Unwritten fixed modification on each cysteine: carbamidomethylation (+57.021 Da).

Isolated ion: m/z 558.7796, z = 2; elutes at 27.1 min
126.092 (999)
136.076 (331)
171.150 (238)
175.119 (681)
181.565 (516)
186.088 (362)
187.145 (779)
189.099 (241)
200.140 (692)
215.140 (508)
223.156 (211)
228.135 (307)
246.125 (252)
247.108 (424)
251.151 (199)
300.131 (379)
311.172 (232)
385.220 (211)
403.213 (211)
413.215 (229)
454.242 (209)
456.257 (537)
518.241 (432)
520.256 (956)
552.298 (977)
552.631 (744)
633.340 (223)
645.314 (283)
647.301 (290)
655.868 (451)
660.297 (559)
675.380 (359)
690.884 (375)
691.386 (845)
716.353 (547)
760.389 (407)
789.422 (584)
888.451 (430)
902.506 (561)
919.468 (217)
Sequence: none found
Neutral mass: 1115.545 Da

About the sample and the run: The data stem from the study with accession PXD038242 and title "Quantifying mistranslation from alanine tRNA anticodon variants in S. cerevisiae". Origin (species): Saccharomyces cerevisiae. Sample conditions: material: cells; medium: medium lacking leucine and uracil. Enzymatic digestion was performed using trypsin. The instrument in this experiment was Orbitrap Eclipse; ions were fragmented by HCD.